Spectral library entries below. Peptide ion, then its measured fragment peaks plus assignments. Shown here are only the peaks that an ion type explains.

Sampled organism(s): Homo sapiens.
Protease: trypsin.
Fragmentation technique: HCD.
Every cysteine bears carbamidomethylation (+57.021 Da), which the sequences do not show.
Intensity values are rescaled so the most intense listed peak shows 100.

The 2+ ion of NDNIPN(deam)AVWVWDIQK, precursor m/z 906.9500
129.103 <4%> = y1-18
200.140 <10%> = NI-28 internal
228.134 <4%> = NI internal
230.077 <81%> = b2
275.172 <3%> = y2
316.126 <8%> = a3
326.109 <6%> = b3-18
327.092 <11%> = b3-17
344.120 <96%> = b3
383.193 <8%> = PN(deam)AV internal
388.256 <3%> = y3
429.210 <19%> = a4
457.205 <21%> = b4
503.283 <9%> = y4
569.274 <3%> = PN(deam)AVW internal
668.341 <11%> = PN(deam)AVWV internal
678.852 <19%> = y11^2
689.366 <24%> = y5
788.434 <11%> = y6
974.510 <17%> = y7
1073.583 <7%> = y8
1144.619 <9%> = y9
1259.642 <10%> = y10
1338.695 <10%> = y11-18
1339.673 <8%> = y11-17
1356.700 <100%> = y11
Conf.: secure

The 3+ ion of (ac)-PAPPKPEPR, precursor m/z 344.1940
112.075 <100%> = a1
140.070 <5%> = b1
141.102 <17%> = AP-28 internal
169.097 <11%> = AP internal
175.117 <4%> = y1
183.112 <25%> = a2
193.096 <6%> = b2-18
199.108 <5%> = PE-28 internal
211.107 <32%> = b2
226.154 <17%> = PK internal
227.103 <3%> = PE internal
249.636 <30%> = y4^2
255.145 <5%> = y2-17
272.171 <44%> = y2
274.160 <4%> = y7^3
308.160 <11%> = b3
323.207 <15%> = PPK internal
362.210 <20%> = y6^2
401.214 <6%> = y3
410.736 <86%> = y7^2
446.256 <13%> = y8^2
498.265 <80%> = y4
626.357 <7%> = y5
723.411 <49%> = y6
Conf.: secure